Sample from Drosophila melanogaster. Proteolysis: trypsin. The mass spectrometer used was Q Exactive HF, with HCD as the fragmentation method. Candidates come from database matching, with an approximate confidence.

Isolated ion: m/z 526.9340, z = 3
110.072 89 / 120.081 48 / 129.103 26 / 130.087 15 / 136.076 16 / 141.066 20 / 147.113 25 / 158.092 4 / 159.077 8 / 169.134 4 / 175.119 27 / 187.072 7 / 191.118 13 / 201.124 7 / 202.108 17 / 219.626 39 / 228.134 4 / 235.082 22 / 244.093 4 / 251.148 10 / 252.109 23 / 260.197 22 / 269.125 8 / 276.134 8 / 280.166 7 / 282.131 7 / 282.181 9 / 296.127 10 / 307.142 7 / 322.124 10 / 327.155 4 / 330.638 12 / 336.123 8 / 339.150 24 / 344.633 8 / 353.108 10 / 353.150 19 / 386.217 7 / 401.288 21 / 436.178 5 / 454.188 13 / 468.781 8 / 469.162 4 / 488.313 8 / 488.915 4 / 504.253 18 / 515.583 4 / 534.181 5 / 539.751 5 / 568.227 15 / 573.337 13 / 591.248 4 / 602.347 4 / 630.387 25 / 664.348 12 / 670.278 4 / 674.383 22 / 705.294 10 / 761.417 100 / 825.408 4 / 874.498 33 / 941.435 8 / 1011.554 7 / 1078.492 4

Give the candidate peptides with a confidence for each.
#1 NHGC[Carbamidomethyl]VHISTGDILR	0.99

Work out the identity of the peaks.
y7	761.417
imm. H	110.072
y8	874.498
y1	175.119
b2	252.109
y6	674.383
b4²⁺	235.082
y3	401.288
int TG-H2O	141.066
b6²⁺	353.150
b5	568.227
y5	573.337
int HGC[Carbamidomethyl]V	454.188
y12²⁺	664.348
b6	705.294
b6-NH3²⁺	344.633
int TG	159.077
y9	1011.554
int IS	201.124
b4	469.162
y13³⁺	488.915
y1-NH3	158.092